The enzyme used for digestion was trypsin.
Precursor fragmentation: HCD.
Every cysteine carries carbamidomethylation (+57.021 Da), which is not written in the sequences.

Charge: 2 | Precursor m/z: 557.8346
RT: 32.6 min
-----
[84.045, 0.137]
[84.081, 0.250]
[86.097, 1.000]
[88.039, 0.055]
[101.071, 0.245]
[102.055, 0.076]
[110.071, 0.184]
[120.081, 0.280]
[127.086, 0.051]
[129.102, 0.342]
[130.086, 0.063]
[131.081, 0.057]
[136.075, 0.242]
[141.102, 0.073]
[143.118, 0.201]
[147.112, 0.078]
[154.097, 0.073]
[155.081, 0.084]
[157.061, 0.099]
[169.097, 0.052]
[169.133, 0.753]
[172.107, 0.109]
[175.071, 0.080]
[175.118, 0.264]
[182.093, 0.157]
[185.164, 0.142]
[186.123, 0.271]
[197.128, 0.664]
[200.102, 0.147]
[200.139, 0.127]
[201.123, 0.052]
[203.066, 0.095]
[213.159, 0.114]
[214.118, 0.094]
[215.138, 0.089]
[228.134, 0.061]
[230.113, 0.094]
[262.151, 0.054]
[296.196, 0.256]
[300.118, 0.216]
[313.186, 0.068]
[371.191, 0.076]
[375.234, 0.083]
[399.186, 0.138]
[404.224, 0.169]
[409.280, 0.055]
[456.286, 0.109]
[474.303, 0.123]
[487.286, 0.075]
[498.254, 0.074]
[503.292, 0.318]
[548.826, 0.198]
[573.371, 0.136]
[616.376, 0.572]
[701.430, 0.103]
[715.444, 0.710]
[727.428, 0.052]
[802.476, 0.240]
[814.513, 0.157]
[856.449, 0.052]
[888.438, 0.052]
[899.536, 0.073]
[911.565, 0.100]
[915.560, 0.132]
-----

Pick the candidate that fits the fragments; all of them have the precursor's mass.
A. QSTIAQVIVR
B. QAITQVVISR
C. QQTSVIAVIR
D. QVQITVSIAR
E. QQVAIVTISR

B fits best.

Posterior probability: 99%
Peaks accounted for: imm(Q-NH3) 84.045, imm(L/I) 86.097, a1+ 101.071, a2+ 172.107, y1+ 175.118, b2-H2O+ 182.093, b2+ 200.102, y2+ 262.151, b3+ 313.186, y3+ 375.234, y4+ 474.303, prec-H2O++ 548.826, y5+ 573.371, y6+ 701.430, y7+ 802.476, y8+ 915.560
Another precursor seems to contribute: SDPVVIVSAAR [z=2] - b2+ 203.066, b3+ 300.118, b4+ 399.186, y4+ 404.224, b5+ 498.254, y5+ 503.292, y6+ 616.376, y7+ 715.444, y8+ 814.513, y9+ 911.565